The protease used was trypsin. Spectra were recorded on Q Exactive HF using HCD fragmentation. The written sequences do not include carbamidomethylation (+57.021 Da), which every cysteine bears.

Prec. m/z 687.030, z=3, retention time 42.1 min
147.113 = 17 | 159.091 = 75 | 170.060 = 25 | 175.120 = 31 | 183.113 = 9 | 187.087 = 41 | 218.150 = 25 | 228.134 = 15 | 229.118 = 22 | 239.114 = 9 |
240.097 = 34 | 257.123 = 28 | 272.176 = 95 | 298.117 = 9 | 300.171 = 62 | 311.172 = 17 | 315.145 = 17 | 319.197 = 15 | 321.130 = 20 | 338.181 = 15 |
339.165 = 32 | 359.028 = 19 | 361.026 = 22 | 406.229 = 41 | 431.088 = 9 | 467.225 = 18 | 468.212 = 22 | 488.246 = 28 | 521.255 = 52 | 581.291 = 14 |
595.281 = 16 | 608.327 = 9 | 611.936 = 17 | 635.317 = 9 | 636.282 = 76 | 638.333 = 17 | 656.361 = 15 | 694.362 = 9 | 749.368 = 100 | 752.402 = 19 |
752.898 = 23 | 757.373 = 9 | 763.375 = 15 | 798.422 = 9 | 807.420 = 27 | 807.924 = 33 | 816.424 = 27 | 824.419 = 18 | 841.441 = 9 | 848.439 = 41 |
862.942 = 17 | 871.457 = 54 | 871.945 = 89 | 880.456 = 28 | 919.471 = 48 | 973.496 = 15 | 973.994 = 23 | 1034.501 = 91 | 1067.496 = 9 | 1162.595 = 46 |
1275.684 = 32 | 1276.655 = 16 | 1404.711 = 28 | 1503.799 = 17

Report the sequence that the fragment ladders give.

A neutral mass of 2058.068 Da follows from the precursor at m/z 687.030 with charge 3+.

y ions in order from the C-terminus, measured from water plus a proton (19.018):
y1 147.113: +128.095 = K
y2 218.150: +71.037 = A
y3 319.197: +101.047 = T
y4 406.229: +87.032 = S
y5 521.255: +115.026 = D
y6 636.282: +115.027 = D
y7 749.368: +113.086 = L/I
y8 848.439: +99.071 = V
y9 919.471: +71.032 = A
y10 1034.501: +115.030 = D
y11 1162.595: +128.094 = K
y12 1275.684: +113.089 = L/I
y13 1404.711: +129.027 = E
y14 1503.799: +99.088 = V
Last y ion to whole peptide (MH+): 555.28 = a gap (residues unknown)

Combined: [gap 555.28]VELKDAVLDDSTAK. These steps give only the mass of each gap. Read L as L or I.

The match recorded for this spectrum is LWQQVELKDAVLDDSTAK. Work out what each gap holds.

- LWQQ: calculated 555.281, observed 555.28
Peptide mass: 2058.063 Da (calculated).

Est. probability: 99%
Peak annotations:
749.368  y7
272.176  a2
1034.501  y10
871.945  y16-NH3^2+
636.282  y6
159.091  imm(W)
300.171  b2
871.457  y16-H2O^2+
521.255  y5
919.471  y9
1162.595  y11
406.229  y4
848.439  y8
807.924  y15-NH3^2+
1275.684  y12
880.456  y16^2+
1404.711  y13
257.123  int. QQ
807.420  y15-H2O^2+
816.424  y15^2+
218.150  y2
752.898  y14^2+ isotope
973.994  y17^2+ isotope
229.118  int. VE
752.402  y14^2+
315.145  int. WQ
147.113  y1
1503.799  y14
638.333  y12^2+
973.496  y17^2+
319.197  y3
228.134  int. QV
694.362  y13-NH3^2+